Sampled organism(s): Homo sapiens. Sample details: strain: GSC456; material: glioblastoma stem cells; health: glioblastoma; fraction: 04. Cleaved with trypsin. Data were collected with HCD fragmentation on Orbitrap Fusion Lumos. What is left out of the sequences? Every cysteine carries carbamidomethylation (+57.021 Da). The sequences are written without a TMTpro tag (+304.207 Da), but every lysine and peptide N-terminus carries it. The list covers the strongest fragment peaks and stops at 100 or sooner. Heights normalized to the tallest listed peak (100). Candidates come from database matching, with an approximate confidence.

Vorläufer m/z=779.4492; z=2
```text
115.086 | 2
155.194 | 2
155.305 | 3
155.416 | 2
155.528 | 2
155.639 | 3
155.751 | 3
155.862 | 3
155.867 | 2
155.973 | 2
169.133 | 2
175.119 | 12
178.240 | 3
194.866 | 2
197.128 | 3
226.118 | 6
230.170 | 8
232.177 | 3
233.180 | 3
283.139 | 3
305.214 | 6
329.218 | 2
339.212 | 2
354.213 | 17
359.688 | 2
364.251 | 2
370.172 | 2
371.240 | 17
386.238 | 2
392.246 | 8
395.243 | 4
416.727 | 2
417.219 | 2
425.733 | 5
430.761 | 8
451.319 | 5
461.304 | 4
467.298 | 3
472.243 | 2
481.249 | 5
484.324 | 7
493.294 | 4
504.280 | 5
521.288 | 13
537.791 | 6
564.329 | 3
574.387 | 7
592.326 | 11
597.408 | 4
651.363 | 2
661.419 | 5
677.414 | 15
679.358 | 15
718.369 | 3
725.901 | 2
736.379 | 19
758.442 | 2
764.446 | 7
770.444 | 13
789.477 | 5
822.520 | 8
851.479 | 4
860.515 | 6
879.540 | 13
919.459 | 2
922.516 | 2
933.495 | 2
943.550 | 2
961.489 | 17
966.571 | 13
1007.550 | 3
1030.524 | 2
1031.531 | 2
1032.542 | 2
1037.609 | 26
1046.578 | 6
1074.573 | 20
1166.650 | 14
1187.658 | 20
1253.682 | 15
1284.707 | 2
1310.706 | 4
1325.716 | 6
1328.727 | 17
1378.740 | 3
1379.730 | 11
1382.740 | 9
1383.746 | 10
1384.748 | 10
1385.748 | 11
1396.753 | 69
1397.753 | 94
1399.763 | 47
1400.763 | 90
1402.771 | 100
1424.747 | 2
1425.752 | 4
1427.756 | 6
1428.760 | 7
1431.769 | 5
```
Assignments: y1+ +R (175.119); y3+ +PV (371.240); y4+ +L (484.324); y5+ +L (597.408); y7+ +PQ (822.520); y8+ +G (879.540); y9+ +S (966.571); y10+ +A (1037.609); y11+ +E (1166.650); b1+ +S (392.246); b2+ +E (521.288); b3+ +A (592.326); b4+ +S (679.358); b5+ +G (736.379); b7+ +PQ (961.489); b8+ +L (1074.573); b9+ +L (1187.658); b10+ +P (1284.707); y3-NH3+ (354.213); y4-NH3+ (467.298); b5-H2O+ (718.369); a1+ (364.251); a2+ (493.294); a3+ (564.329); a4+ (651.363); a7+ (933.495); a8+ (1046.578); precursor-H2O++ (770.444); int. GPQ (283.139); int. SGPQ (370.172); cleaved tag (305.214)
ID: SEASGPQLLPVR
Conf.: 0.99
Modifications: only the fixed ones
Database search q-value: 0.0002
From protein: NAD kinase 2, mitochondrial (NADK2, Q4G0N4)
Location: 262-273
Protein's organism: Homo sapiens
Precursor neutral mass: 1556.884 Da
Probable second peptide in the scan: GVLSQAM[+15.9949]VM[+15.9949]CASSPEK, charge 3, m/z 779.07; its peaks: y1+ (451.319); b2+ (461.304); b3+ (574.387); b4+ (661.419); y3+ (677.414); y4+ (764.446); b5+ (789.477); y5+ (851.479); b6+ (860.515); y6+ (922.516); b7+ (1007.550)